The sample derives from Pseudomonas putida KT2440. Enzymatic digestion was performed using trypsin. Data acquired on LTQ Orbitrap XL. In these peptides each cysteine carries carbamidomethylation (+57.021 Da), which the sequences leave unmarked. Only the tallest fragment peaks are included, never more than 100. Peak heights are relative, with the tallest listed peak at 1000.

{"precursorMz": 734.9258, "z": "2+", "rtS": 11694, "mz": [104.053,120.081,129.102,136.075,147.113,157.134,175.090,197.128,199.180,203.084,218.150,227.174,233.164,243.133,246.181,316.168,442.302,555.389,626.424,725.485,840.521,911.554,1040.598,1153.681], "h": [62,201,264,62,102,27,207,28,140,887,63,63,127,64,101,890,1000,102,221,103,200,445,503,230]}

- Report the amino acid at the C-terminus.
  Lysine, i.e. K.

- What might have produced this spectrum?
  MALLEADVALPVVK, 0.99

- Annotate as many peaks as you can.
  442.302 y4+ | 316.168 b3+ | 203.084 b2+ | 1040.598 y10+ | 911.554 y9+ | 129.102 y1-H2O+ | 1153.681 y11+ | 626.424 y6+ | 175.090 a2+ | 840.521 y8+ | 199.180 int(LL-CO) | 725.485 y7+ | 555.389 y5+ | 147.113 y1+ | 246.181 y2+ | 243.133 int(LE) | 227.174 int(LL) | 104.053 M immonium | 197.128 int(PV)